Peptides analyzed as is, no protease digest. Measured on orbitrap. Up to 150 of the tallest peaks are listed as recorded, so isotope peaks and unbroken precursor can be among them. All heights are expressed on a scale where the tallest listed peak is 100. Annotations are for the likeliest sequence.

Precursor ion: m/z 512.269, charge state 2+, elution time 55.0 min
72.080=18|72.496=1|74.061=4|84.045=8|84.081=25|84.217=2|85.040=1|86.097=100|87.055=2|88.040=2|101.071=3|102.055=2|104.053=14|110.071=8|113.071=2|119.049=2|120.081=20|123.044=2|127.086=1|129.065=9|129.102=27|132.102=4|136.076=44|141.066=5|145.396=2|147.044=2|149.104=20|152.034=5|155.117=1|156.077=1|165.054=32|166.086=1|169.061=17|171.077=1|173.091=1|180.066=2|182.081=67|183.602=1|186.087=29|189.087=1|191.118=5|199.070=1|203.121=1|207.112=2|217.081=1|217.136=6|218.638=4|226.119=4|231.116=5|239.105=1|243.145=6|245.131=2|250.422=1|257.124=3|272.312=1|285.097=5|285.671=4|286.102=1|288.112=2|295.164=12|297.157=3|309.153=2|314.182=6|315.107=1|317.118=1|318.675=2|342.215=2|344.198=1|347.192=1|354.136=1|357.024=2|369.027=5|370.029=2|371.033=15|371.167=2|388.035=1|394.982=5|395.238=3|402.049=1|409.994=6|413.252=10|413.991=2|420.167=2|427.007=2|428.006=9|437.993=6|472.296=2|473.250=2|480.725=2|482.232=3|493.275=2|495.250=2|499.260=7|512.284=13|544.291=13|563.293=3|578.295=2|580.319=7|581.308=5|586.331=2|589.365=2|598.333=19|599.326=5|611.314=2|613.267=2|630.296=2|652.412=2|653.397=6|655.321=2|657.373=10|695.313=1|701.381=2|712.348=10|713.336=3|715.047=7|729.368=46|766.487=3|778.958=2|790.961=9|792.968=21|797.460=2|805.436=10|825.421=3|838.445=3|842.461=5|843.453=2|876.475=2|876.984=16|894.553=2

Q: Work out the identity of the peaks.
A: y1 = 182.081 | y2 = 295.164 | y7 = 838.445 | b2 = 186.087 | b3 = 257.124 | b4 = 371.167 | b5 = 499.260 | b6 = 598.333 | b7 = 729.368 | b8 = 842.461 | y5-NH3²⁺ = 318.675 | b2-NH3 = 169.061 | b4-NH3 = 354.136 | b5-NH3 = 482.232 | b6-H2O = 580.319 | b6-NH3 = 581.308 | b7-NH3 = 712.348 | b8-NH3 = 825.421 | int. VM-CO = 203.121 | int. MI-CO = 217.136 | int. VM = 231.116 | int. NK = 243.145 | int. MI = 245.131 | int. ANK = 314.182 | int. NKV = 342.215 | int. VMI = 344.198 | int. ANKV = 413.252 | int. KVMI = 472.296 | int. NKVM = 473.250 | immonium V = 72.080 | immonium Q-NH3 = 84.045 | immonium K-NH3 = 84.081 | immonium L/I = 86.097 | immonium N = 87.055 | immonium Q = 101.071 | immonium M = 104.053 | immonium Y = 136.076

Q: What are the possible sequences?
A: GQANKVMIY
Estimated probability: 99%
Also possible: none found